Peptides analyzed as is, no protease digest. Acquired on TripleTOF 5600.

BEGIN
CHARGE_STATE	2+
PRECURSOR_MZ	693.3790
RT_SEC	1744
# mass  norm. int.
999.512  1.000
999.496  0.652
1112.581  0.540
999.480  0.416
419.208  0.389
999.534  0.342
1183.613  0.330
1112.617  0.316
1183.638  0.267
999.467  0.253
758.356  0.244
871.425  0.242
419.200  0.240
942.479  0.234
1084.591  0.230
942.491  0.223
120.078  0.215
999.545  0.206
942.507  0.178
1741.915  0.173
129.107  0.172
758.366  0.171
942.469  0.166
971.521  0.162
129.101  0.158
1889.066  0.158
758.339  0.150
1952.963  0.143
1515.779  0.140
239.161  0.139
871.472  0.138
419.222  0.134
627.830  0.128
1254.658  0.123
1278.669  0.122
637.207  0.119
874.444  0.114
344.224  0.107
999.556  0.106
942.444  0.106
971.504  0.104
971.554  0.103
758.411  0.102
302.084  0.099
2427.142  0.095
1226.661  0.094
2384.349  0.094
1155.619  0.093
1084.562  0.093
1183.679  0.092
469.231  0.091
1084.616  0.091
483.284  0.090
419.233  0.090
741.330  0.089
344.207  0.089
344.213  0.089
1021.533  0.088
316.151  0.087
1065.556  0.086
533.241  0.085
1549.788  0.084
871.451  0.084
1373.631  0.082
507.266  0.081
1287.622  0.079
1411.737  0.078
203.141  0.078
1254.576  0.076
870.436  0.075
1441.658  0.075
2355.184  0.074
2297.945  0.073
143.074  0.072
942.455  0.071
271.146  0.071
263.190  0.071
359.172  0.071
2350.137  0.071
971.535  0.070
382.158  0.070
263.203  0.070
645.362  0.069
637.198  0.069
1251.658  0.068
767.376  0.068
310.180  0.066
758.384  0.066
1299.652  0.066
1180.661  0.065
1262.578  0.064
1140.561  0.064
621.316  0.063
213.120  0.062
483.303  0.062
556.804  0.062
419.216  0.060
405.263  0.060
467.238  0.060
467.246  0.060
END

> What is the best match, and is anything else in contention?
{"RFDPQGGLAGIAAI": 0.99}

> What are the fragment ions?
120.08 Imm-F; 203.14 y(2); 419.20 b(3); 556.80 b(11)(2+); 627.83 b(13)(2+); 741.33 b(7)-NH3; 758.36 b(7); 871.45 b(8); 942.48 b(9); 971.50 a(10); 999.50 b(10); 1065.56 y(12)-NH3; 1084.59 a(11); 1112.58 b(11); 1155.62 a(12); 1183.61 b(12); 1226.66 a(13); 1254.66 b(13)

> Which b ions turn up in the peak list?
b3, b7, b8, b9, b10, b11, b12 and b13.

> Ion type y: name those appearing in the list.
y2.

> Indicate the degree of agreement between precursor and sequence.
The calculated value is m/z 693.3804, and the resulting error is -2.1 ppm.